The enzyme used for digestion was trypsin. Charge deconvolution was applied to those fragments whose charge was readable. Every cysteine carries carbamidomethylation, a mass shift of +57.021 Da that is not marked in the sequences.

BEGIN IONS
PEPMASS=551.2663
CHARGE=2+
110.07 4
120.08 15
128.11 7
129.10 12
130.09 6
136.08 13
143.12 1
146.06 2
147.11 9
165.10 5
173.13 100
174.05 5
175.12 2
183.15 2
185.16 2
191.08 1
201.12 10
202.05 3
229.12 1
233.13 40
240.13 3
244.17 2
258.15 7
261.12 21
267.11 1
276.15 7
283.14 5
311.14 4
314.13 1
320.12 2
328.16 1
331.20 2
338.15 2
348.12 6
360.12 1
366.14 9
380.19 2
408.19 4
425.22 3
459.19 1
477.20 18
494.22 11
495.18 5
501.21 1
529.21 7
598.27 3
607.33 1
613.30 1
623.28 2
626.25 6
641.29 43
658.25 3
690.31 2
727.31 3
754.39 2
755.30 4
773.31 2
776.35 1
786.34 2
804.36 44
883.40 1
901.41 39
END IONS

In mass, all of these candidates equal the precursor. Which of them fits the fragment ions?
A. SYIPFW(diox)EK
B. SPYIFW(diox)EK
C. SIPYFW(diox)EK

C. Matching the b and y ions to the spectrum gives 4 for A, 5 for B and 7 for C.

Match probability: 90%
Fragment ions:
mz,ion
173.13,a2
804.36,y5
641.29,y4
233.13,internal PY-CO
901.41,y6
261.12,internal PY
477.20,y3-NH3
120.08,imm F
136.08,imm Y
129.10,y1-H2O
494.22,y3
201.12,b2
366.14,internal FW(diox)
147.11,y1
529.21,internal YFW(diox)
258.15,y2-H2O
276.15,y2
130.09,y1-NH3
348.12,internal W(diox)E
283.14,internal YF-CO
408.19,internal PYF
311.14,internal YF
658.25,internal YFW(diox)E
623.28,y4-H2O
786.34,y5-H2O
338.15,internal FW(diox)-CO
320.12,internal W(diox)E-CO
883.40,y6-H2O